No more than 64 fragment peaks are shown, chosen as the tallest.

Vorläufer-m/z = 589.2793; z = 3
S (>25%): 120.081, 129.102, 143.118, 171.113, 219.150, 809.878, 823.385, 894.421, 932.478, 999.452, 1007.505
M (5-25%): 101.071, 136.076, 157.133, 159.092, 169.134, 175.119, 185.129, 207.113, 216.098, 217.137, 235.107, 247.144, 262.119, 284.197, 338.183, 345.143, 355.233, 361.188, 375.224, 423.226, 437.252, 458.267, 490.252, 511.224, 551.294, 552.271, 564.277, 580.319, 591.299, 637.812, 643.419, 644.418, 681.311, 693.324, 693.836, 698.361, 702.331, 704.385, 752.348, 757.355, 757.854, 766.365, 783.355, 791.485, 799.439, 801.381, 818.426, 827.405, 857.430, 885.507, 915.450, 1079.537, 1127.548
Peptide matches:
* FSQEFKGDEFNVYR	very high, 99%
Modified residues: none
Molecular formula: C81H112N20O25
Precursor error: +3.0 ppm
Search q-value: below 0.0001
Precursor neutral mass: 1764.816 Da
Order not fixed by the main ion series: G7-D8
Fragment assignments: 101.071 (immonium Q) | 120.081 (immonium F) | 136.076 (immonium Y) | 175.119 (y1) | 207.113 (a2) | 235.107 (b2) | 338.183 (y2) | 345.143 (int(SQE)) | 361.188 (int(FNV)) | 437.252 (y3) | 551.294 (y4) | 564.277 (y9++) | 637.812 (y10++) | 693.324 (y11-H2O++) | 698.361 (y5) | 702.331 (y11++) | 757.355 (y12-H2O++) | 757.854 (y12-NH3++) | 766.365 (y12++) | 809.878 (y13++) | 827.405 (y6) | 999.452 (y8) | 1127.548 (y9)
Further peaks fit a co-eluting peptide: AVLAAAEEFEK [z=2] - 171.113 (b2) | 284.197 (b3) | 355.233 (b4) | 423.226 (y3) | 681.311 (y5) | 752.348 (y6) | 823.385 (y7) | 894.421 (y8) | 1007.505 (y9)

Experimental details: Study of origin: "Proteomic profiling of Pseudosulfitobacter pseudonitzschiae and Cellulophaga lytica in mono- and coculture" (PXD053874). Species listed for the study: Cellulophaga lytica and Pseudosulfitobacter pseudonitzschiae. Cells harvested from RMAR agar plates, lysed in SDS/DTT buffer by sonication, digested using protein aggregation capture on microparticles; nano-LC (nLC1000) Orbitrap Exploris 480 data-dependent MS/MS, label-free quantification with MaxQuant. Proteins were proteolysed with trypsin. Tandem mass spectra were obtained on Orbitrap Exploris 480 by means of HCD fragmentation.